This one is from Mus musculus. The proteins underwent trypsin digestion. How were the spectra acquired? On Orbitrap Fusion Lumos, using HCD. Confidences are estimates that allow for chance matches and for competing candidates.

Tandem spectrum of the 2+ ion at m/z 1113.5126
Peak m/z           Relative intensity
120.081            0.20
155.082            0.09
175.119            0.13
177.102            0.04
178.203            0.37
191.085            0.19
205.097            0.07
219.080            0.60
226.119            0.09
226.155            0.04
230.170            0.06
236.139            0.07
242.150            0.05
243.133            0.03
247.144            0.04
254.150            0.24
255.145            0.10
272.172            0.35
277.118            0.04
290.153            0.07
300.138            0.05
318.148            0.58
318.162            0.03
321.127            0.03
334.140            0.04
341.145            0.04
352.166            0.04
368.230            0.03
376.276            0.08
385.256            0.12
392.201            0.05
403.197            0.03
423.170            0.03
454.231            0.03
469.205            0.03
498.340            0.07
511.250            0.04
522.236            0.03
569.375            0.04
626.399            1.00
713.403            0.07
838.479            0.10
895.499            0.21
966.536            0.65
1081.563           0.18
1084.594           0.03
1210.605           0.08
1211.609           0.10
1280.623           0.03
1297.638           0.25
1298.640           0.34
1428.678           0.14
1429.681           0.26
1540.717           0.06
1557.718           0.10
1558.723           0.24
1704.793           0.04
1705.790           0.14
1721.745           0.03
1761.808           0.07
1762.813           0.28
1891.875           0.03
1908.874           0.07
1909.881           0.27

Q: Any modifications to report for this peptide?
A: Yes, this peptide has oxidation on M1.

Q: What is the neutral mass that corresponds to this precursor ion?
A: A neutral mass of 2225.011 Da follows from (m/z − 1.00728) × 2.

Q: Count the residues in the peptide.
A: Peptide length = 21 residues.

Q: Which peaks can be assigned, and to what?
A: 175.119 y1, 272.172 y2, 385.256 y3, 498.340 y4, 569.375 y5, 626.399 y6, 838.479 y8, 895.499 y9, 966.536 y10, 1081.563 y11, 1210.605 y12, 1297.638 y13, 1428.678 y14, 1557.718 y15, 1704.793 y16, 1761.808 y17, 1908.874 y18, 219.080 b2, 318.148 b3, 522.236 b5, 255.145 y2-NH3, 368.230 y3-NH3, 1280.623 y13-NH3, 155.082 b2-CH4SO, 254.150 b3-CH4SO, 300.138 b3-H2O, 191.085 a2, 290.153 a3, 177.102 internal-FG-CO, 205.097 internal-FG, 226.119 internal-AGP, 242.150 internal-GAL, 247.144 internal-VF, 277.118 internal-FE, 334.140 internal-GFE, 341.145 internal-DAGP, 352.166 internal-FGF, 454.231 internal-PDGAL, 120.081 immonium F, 1211.609 y12 iso1, 1298.640 y13 iso1

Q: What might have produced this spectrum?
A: M(ox)AVFGFEMSEDAGPDGALLPR
Certainty: firm